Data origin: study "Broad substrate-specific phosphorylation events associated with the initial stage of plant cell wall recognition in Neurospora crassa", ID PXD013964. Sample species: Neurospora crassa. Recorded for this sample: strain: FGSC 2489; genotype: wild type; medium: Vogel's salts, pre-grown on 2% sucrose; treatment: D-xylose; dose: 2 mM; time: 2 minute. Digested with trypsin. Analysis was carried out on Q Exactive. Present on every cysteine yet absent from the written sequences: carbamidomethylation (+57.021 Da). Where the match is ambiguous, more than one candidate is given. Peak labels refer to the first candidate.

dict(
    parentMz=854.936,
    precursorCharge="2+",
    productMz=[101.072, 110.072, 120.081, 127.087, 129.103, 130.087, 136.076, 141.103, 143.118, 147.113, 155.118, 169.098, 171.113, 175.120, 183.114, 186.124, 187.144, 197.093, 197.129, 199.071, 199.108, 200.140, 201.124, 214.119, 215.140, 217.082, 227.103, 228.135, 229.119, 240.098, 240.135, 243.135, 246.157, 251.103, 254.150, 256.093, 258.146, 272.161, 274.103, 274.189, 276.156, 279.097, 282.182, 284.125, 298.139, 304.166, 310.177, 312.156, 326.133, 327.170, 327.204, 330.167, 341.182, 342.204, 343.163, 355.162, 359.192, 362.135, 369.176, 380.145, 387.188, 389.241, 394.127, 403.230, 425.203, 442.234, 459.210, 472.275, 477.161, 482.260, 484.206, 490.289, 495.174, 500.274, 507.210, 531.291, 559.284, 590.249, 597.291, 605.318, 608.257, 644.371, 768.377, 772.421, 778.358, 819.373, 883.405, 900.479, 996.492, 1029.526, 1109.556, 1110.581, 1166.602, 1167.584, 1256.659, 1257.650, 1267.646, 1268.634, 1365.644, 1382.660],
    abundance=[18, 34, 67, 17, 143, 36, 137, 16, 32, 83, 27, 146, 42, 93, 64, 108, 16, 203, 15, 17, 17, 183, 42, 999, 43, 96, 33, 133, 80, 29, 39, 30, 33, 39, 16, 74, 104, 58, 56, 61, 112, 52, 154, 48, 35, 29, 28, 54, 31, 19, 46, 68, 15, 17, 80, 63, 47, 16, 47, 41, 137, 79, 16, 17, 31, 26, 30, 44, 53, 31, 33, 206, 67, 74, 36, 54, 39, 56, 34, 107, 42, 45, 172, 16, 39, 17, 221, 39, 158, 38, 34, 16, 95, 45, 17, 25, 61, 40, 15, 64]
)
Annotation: 147.11 y1, 276.16 y2, 389.24 y3, 490.29 y4, 605.32 y5, 768.38 y6, 883.41 y7, 996.49 y8, 1166.60 y10, 1267.65 y11, 1382.66 y12, 214.12 b2, 327.20 b3, 442.23 b4, 129.10 y1-H2O, 130.09 y1-NH3, 258.15 y2-H2O, 472.28 y4-H2O, 1365.64 y12-NH3, 197.09 b2-NH3, 310.18 b3-NH3, 425.20 b4-NH3, 186.12 a2, 143.12 internal GL-CO, 171.11 internal GL, 187.14 internal TL-CO, 197.13 internal TL-H2O, 199.07 internal DT-H2O, 200.14 internal NI-CO, 201.12 internal ID-CO, 215.14 internal TL, 217.08 internal DT, 228.14 internal NI, 229.12 internal ID, 243.14 internal LE, 251.10 internal DY-CO, 254.15 internal TGL-H2O, 256.09 internal DTG-H2O, 272.16 internal TGL, 274.10 internal DTG, 279.10 internal DY, 312.16 internal IDT-H2O, 330.17 internal IDT, 342.20 internal LID, 343.16 internal NID, 362.14 internal YDT-H2O, 380.15 internal YDT, 387.19 internal IDTG, 394.13 internal DYD, 459.21 internal DTLE, 495.17 internal DYDT, 507.21 internal IDYD, 136.08 Y immonium
Hits:
  VNIDTGLIDYDTLEK | 99%
Mods: none
Theoretical neutral mass: 1707.8567 Da
Cleavages seen: 12 of 14
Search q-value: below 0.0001
From protein: Serine hydroxymethyltransferase, cytosolic (for, P34898)
Protein positions: 166-180
Species: Neurospora crassa
Order not shown by the fragments: V1-N2, G6-L7